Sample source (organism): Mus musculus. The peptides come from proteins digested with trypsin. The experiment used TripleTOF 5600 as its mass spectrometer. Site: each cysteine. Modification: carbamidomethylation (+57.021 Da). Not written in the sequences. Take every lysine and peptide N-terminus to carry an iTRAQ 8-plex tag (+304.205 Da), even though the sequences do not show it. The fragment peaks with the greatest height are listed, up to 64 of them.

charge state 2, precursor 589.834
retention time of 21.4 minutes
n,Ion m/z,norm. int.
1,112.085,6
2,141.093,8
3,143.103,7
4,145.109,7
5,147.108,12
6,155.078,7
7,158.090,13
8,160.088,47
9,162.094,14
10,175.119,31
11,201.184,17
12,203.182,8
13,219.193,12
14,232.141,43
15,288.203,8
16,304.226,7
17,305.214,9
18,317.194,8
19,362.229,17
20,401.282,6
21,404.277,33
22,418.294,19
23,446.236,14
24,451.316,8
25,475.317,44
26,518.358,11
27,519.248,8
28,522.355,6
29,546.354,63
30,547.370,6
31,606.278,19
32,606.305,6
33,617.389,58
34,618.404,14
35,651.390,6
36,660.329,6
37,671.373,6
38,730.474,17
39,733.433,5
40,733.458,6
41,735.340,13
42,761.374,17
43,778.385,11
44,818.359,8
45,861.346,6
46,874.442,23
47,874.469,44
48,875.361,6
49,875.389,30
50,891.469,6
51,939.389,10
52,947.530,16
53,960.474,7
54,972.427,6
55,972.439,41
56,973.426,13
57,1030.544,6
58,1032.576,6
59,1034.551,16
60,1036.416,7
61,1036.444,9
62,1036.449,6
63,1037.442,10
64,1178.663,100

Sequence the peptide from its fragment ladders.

Precursor at m/z 589.834 and 2+, hence neutral mass 1177.653 Da.

y ions read from the C-terminal end; the starting point is water plus a proton (19.018):
y1 175.119: +156.101 = R
y2 232.141: +57.022 = G
y4 446.236: +214.095 = a gap that could be D + V
y6 660.329: +214.093 = a gap that could be D + V
y7 761.374: +101.045 = T
Subtracting the last y ion from MH+: 417.29 = L/I with the terminal +304.21

Reading the b ions from the N-terminus, with a proton (1.007) as the start:
b1 418.294: +417.287 = L/I with the terminal +304.21
b3 618.404: +200.110 = a gap that could be L/I + S, or T + V
b4 733.433: +115.029 = D
b6 947.530: +214.097 = a gap that could be D + V
The gap from the last b ion to the whole peptide (MH+, less water) is 213.12, which corresponds to a gap that could be G + R, or N + V

Across the two ladders, b 618.404 to the complement of y 660.329: 99.07 = V

So far the sequence reads LTVD{214.097}GR, with masses in place of the unread parts. Each L may be isoleucine.

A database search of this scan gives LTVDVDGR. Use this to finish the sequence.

- VD: calculated 214.095, observed 214.097
The whole peptide comes to 1177.661 Da, against 1177.653 measured.

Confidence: 99%
Peak assignments: imm. R-NH3 at 112.085, y(1)-NH3 at 158.090, y(1) at 175.119, y(2) at 232.141, intact tag at 305.214, b(1) at 418.294, y(4) at 446.236, b(3) at 618.404, y(6) at 660.329, b(4) at 733.433, y(7) at 761.374, b(6) at 947.530, precursor at 1178.663